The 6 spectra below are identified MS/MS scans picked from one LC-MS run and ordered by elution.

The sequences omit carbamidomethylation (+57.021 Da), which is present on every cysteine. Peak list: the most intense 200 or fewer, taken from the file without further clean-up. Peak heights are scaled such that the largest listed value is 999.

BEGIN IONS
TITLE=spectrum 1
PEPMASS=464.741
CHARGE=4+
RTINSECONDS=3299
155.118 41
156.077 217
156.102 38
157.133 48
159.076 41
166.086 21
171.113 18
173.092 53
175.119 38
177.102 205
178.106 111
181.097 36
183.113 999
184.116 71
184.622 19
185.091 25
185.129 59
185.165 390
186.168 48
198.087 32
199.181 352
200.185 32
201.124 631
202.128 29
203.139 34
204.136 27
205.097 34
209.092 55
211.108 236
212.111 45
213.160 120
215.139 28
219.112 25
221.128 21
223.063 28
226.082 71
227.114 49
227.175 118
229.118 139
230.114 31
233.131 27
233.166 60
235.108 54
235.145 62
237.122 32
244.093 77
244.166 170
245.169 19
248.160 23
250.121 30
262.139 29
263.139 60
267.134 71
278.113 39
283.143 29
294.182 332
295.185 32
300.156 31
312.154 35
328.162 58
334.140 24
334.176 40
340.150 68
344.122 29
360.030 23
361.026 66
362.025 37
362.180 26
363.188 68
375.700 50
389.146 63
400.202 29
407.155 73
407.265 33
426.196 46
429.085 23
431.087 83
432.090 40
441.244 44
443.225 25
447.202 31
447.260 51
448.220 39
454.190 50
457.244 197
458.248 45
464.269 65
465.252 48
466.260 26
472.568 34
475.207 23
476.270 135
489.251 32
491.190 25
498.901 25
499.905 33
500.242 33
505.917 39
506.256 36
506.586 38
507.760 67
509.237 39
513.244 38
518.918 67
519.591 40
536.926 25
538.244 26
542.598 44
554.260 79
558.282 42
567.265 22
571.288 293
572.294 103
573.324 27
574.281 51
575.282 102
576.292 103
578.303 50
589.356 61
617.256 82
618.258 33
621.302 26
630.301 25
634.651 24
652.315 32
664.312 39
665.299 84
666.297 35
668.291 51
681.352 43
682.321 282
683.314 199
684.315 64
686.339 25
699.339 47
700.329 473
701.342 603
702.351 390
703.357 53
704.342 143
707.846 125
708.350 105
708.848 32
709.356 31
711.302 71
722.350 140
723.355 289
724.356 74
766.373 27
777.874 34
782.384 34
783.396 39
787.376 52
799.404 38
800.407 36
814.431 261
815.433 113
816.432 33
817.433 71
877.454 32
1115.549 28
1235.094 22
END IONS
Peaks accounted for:
y1 +H	156.077
y2 +A	227.114
y3 +T	328.162
y4 +L	441.244
y4^2	221.128
y5 +H	578.303
y8 +EAV	877.454
y9^2 +H	507.760
y10 +T	1115.549
y10^2	558.282
y14^2	707.846
y15^3 +T	505.917
b2 +VI	213.160
b15^3	472.568
y16-H2O^2	777.874
a2	185.165
a2+i	186.168
y15^3+i	506.256
y15^3+2i	506.586
y14^2+i	708.350
y14^2+2i	708.848
y14^2+3i	709.356
Possible identities: {"VIAGTGGNATHEAVHLTAH": 0.90}
From protein: 4-hydroxy-tetrahydrodipicolinate synthase (dapA, O67216)
Observed mass: 1854.935 Da

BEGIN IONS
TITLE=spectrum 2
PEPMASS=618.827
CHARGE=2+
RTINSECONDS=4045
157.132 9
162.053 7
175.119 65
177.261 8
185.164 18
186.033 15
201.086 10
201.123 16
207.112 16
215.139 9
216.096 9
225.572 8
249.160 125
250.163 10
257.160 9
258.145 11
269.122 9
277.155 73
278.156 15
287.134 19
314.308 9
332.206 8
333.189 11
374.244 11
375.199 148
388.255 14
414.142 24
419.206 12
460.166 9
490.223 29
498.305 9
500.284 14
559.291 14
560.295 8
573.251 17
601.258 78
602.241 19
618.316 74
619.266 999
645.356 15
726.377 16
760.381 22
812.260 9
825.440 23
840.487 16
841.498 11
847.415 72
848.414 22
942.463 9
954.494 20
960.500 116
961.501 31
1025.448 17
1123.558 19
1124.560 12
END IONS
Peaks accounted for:
y3 +IQK	388.255
y5 +EQ	645.356
y6 +D	760.381
y7 +S	847.415
y8 +L	960.500
y9 +Y	1123.558
b2 +IY	277.155
y2-H2O	257.160
y2-NH3	258.145
y4-H2O	498.305
a2	249.160
internal SDEQ	460.166
a2+i	250.163
b2+i	278.156
y7+i	848.414
y8+i	961.501
y9+i	1124.560
Possible identities: {"IYLSDEQIQK": 0.99}
From protein: 4Fe-4S Mo/W bis-MGD-type domain-containing protein (aq_116, O66518)
Observed mass: 1235.639 Da

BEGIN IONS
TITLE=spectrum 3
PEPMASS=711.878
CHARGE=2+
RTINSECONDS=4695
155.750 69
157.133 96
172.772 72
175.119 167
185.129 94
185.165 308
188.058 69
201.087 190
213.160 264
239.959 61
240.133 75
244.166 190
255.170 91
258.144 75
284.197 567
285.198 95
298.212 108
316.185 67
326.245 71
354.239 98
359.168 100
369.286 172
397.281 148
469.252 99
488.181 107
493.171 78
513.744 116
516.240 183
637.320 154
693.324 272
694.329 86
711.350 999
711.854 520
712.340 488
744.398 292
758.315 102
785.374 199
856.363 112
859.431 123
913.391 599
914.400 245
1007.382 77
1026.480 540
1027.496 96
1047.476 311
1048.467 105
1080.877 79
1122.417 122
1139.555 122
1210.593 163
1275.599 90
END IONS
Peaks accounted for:
y8	856.363
y9 +G	913.391
y10 +L	1026.480
y10^2	513.744
y11 +I	1139.555
y12 +A	1210.593
b2 +VI	213.160
b3 +A	284.197
b4 +I	397.281
a2	185.165
a4	369.286
internal IA-CO	157.133
internal IA	185.129
internal IAI	298.212
b3+i	285.198
y9+i	914.400
Possible identities: {"VIAILGYGSQGHAH": 0.90}
From protein: Ketol-acid reductoisomerase (NADP(+)) (ilvC, O67289)
Observed mass: 1421.741 Da

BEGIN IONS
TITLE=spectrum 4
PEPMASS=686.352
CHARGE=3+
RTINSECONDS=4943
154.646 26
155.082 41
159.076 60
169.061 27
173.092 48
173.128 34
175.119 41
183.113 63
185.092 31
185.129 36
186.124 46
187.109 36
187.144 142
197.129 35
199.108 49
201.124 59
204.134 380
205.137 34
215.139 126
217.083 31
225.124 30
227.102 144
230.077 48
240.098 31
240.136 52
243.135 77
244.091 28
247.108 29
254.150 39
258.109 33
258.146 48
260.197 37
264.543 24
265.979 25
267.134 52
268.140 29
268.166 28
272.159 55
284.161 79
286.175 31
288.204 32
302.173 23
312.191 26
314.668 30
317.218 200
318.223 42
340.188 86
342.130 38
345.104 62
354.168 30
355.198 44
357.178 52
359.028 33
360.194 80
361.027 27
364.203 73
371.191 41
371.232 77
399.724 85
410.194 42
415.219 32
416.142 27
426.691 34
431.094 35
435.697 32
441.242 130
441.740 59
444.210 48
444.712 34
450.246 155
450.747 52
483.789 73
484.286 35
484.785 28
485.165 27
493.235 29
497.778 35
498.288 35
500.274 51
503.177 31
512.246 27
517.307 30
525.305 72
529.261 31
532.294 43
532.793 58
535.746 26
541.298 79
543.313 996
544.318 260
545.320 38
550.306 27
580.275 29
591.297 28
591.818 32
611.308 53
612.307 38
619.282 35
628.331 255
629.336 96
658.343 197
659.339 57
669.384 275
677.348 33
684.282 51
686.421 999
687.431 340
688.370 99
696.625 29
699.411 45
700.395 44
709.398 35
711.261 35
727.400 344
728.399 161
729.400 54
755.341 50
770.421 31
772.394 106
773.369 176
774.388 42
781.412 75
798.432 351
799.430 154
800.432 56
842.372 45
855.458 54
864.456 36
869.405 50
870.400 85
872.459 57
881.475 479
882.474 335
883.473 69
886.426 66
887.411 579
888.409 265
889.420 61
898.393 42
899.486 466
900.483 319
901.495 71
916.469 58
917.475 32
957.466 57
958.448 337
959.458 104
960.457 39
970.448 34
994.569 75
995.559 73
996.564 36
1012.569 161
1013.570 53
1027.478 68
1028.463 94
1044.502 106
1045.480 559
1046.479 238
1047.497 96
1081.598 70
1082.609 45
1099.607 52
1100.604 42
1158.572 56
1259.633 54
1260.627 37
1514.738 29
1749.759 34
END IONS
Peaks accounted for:
y2 +GK	204.134
y3 +I	317.218
y5 +PE	543.313
y5^2	272.159
y6 +D	658.343
y7 +N[Deamidated]	773.369
y8 +N	887.411
y8^2	444.210
y9 +A	958.448
y10 +S	1045.480
y11 +I	1158.572
b2 +KE	258.146
b3 +I	371.232
b4 +E	500.274
b5 +Q	628.331
b5^2	314.668
b6 +V	727.400
b6^2	364.203
b7 +A	798.432
b7^2	399.724
b8 +T	899.486
b8^2	450.246
b9 +I	1012.569
b10 +S	1099.607
b10^2	550.306
b14	1514.738
y2-H2O	186.124
y2-NH3	187.109
y5-H2O	525.305
y8-H2O	869.405
y8-NH3^2	435.697
y10-H2O	1027.478
y10-NH3	1028.463
b2-H2O	240.136
b5-NH3	611.308
b6-H2O^2	355.198
b7-NH3	781.412
b8-H2O	881.475
b8-H2O^2	441.242
b9-H2O	994.569
b9-H2O^2	497.778
b10-H2O	1081.598
b10-H2O^2	541.298
internal AT-H2O	155.082
internal SA	159.076
internal AT	173.092
internal IS-CO	173.128
internal IS-H2O	183.113
internal TI-CO	187.144
internal TI-H2O	197.129
internal PE-CO	199.108
internal IS	201.124
internal TI	215.139
internal EI-H2O	225.124
internal PE	227.102
internal NN[Deamidated]	230.077
internal EQ-H2O	240.098
internal EI	243.135
internal EQ	258.109
internal ATI-H2O	268.166
internal TIS-H2O	284.161
internal ATI	286.175
internal TIS	302.173
internal PEI	340.188
internal DPE	342.130
internal NN[Deamidated]D	345.104
internal EQV	357.178
internal IEQ	371.191
internal ANN[Deamidated]D	416.142
y2+i	205.137
y3+i	318.223
b8-H2O^2+i	441.740
y8^2+i	444.712
b8^2+i	450.747
y5+i	544.318
y5+2i	545.320
b5-NH3+i	612.307
b5+i	629.336
b6+i	728.399
b6+2i	729.400
b7+i	799.430
b7+2i	800.432
b8-H2O+i	882.474
b8-H2O+2i	883.473
y8+i	888.409
y8+2i	889.420
b8+i	900.483
y9+i	959.458
y9+2i	960.457
b9+i	1013.570
y10+i	1046.479
b10-H2O+i	1082.609
b10+i	1100.604
Possible identities: {"KEIEQVATISANN[Deamidated]DPEIGK": 0.95, "KEIEQVATISAN[Deamidated]NDPEIGK": 0.05}
From protein: Chaperonin GroEL (groEL, O67943)
Observed mass: 2056.034 Da

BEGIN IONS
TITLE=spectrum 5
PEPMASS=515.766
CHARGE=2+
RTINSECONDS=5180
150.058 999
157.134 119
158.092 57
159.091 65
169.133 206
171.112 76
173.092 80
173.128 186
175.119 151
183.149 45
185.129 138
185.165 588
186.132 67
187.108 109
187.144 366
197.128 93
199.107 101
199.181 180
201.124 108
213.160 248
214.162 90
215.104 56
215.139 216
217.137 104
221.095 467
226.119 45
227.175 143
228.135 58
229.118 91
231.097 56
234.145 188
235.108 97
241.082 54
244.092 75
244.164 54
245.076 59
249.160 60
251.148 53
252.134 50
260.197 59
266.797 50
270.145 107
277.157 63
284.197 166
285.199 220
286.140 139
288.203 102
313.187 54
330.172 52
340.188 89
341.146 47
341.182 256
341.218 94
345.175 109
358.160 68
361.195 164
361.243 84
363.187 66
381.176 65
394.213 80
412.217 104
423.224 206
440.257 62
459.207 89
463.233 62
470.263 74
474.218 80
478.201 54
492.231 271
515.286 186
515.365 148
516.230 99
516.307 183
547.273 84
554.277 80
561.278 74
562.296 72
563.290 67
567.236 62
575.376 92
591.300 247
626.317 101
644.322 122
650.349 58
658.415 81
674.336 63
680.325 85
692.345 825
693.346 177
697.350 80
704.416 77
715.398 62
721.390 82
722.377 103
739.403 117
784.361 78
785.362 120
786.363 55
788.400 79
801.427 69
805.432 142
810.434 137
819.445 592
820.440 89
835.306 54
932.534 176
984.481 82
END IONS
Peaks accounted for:
y1 +M	150.058
y2 +A	221.095
y6	561.278
b2 +IL	227.175
b3 +N	341.218
b4 +E	470.263
b7 +PTA	739.403
b8 +A	810.434
b6-H2O	650.349
b7-H2O	721.390
b7-NH3	722.377
a2	199.181
Possible identities: {"ILNEPTAAAM": 0.99}
From protein: Chaperone protein DnaK (dnaK, O67118)
Observed mass: 1029.517 Da

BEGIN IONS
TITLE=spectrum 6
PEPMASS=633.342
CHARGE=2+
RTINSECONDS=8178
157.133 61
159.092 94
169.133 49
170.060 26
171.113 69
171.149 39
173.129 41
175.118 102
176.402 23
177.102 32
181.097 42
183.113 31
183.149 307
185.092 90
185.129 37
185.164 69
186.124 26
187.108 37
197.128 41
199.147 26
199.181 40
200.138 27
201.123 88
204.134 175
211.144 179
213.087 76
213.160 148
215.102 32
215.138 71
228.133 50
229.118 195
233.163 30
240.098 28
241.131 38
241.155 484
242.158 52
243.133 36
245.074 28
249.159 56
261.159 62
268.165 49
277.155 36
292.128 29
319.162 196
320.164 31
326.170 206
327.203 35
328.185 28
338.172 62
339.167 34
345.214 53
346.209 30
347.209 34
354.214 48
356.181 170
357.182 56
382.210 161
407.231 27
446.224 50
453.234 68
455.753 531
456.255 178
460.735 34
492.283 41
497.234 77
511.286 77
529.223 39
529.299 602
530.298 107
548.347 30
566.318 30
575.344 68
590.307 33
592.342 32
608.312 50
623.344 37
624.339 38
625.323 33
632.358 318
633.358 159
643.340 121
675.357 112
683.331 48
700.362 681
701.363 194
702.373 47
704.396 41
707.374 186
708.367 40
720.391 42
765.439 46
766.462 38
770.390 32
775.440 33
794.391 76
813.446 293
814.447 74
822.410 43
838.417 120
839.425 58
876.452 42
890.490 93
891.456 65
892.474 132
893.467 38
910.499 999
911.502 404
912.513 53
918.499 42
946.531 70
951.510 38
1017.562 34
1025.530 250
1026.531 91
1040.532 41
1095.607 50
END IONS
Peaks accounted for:
y2 +GK	204.134
y3 +D	319.162
y5 +PL	529.299
y6 +N	643.340
y7 +G	700.362
y8 +L	813.446
y8^2	407.231
y9 +P	910.499
y9^2	455.753
y10 +D	1025.530
b2 +[Formyl]-VI	241.155
b3 +D	356.181
b4 +P	453.234
b5 +L	566.318
b6 +G	623.344
y2-H2O	186.124
y2-NH3	187.108
y5-H2O	511.286
y7-NH3	683.331
y9-NH3	893.467
b3-H2O	338.172
a2	213.160
a3	328.185
precursor-H2O^2	624.339
internal LG	171.113
internal PL-CO	183.149
internal DP-CO	185.092
internal ID-CO	201.123
internal PL	211.144
internal DP	213.087
internal ID	229.118
internal PLG	268.165
internal IDP	326.170
internal PLGN	382.210
internal PLGNPL	592.342
b2+i	242.158
y3+i	320.164
b3+i	357.182
y9^2+i	456.255
y5+i	530.298
y7+i	701.363
y8+i	814.447
y9+i	911.502
y9+2i	912.513
y10+i	1026.531
Possible identities: {"[Formyl]-VIDPLGNPLDGK": 0.85}
From protein: ATP synthase subunit alpha (atpA, O66907)
Observed mass: 1264.669 Da

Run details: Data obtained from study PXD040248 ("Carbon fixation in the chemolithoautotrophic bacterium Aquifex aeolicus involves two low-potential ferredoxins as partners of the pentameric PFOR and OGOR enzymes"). The sample under study is from Aquifex aeolicus. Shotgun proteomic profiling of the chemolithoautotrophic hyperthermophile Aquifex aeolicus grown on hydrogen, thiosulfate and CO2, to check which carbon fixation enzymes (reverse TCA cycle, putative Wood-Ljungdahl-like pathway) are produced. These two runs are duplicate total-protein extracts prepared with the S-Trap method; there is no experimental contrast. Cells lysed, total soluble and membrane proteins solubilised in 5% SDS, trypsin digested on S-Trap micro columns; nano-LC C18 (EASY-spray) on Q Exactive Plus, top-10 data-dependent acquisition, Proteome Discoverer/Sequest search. The sample: strain: VF5; material: cells; medium: SME mineral medium with thiosulfate under H2/CO2; time: late exponential phase; extract: total protein extract (5% SDS), S-Trap digestion. enzyme=trypsin. Fragmented using HCD.